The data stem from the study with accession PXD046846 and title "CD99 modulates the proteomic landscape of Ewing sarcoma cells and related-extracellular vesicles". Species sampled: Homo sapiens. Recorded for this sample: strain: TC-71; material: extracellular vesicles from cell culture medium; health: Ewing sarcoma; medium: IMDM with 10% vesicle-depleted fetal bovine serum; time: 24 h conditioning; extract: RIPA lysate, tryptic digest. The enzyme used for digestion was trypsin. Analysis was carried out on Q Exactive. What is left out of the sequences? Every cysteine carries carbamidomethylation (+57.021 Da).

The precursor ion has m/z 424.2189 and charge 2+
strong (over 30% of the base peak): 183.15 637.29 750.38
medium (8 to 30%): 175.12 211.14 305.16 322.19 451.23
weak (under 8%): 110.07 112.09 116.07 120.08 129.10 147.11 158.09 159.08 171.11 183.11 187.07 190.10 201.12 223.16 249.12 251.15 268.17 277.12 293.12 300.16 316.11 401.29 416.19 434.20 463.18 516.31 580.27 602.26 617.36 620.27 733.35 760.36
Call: PLGEEFR (confident, 99%)
Modified residues: none | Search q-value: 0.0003 | Order taken from the database: none
Annotation: y1 +R = 175.12, y2 +F = 322.19, y3 +E = 451.23, y4 +E = 580.27, y5 +G = 637.29, y6 +L = 750.38, b2 +PL = 211.14, b3 +G = 268.17, y1-NH3 = 158.09, y2-NH3 = 305.16, y3-NH3 = 434.20, y5-NH3 = 620.27, y6-NH3 = 733.35, a2 = 183.15, internal GE-CO = 159.08, internal LG = 171.11, internal GE = 187.07, internal EF-CO = 249.12, internal EF = 277.12, internal LGE = 300.16, internal GEE = 316.11, internal GEEF = 463.18, immonium R-NH3 = 112.09, immonium F = 120.08